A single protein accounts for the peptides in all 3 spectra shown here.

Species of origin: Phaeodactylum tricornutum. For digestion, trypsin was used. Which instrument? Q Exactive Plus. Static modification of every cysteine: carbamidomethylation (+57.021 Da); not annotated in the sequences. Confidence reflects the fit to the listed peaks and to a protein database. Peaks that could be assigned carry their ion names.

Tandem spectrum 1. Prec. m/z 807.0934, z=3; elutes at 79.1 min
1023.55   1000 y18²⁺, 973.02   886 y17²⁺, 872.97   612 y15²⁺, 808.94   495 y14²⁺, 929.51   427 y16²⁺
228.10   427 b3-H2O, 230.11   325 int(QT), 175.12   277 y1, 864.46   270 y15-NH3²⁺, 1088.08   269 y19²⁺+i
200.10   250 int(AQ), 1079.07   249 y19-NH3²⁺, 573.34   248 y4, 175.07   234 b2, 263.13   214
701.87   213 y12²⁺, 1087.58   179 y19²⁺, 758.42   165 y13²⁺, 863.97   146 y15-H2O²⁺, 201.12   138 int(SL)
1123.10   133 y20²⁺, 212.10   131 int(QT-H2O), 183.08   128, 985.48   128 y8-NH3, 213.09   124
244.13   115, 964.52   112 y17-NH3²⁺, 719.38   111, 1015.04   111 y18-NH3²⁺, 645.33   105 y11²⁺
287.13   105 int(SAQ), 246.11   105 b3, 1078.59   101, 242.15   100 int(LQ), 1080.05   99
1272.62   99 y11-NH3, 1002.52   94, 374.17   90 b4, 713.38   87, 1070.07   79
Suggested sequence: SSAQTSLQTILSSIWGADEIRR (prob. 0.99)

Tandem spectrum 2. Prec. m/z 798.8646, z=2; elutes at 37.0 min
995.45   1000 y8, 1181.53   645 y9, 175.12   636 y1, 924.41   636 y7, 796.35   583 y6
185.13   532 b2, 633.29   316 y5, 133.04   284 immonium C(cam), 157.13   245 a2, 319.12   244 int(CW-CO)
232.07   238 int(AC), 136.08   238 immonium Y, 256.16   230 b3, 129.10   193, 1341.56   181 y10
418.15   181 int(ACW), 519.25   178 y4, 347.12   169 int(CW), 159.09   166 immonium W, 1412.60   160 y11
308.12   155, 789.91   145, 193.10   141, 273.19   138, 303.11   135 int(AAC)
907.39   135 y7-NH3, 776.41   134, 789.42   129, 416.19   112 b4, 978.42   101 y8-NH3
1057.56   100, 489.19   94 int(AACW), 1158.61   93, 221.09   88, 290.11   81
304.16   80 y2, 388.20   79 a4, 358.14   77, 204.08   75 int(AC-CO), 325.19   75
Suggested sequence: LAACWAQYNSQER (prob. 0.99)

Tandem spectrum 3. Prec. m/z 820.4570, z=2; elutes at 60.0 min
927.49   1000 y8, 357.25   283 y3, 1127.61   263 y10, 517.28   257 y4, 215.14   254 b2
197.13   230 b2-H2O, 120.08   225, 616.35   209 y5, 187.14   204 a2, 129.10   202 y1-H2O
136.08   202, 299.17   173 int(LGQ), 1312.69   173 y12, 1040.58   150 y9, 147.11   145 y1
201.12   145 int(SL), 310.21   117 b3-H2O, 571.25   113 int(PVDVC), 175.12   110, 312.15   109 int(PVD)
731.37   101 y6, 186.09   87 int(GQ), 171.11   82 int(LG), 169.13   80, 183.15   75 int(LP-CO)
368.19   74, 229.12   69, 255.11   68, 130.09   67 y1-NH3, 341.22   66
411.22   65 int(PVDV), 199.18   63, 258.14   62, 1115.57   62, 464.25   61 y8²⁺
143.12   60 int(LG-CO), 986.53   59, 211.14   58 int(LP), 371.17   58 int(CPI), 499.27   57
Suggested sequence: LTLGQSLPVDVCPIK (prob. 0.99)

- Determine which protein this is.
  phosphoenolpyruvate carboxylase (ptpepc1, F1SXA1).

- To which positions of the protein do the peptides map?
  SSAQTSLQTILSSIWGADEIRR (254-275), LTLGQSLPVDVCPIK (312-326), LAACWAQYNSQER (662-674).

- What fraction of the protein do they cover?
  They account for 50 of the protein's 1003 residues (5%).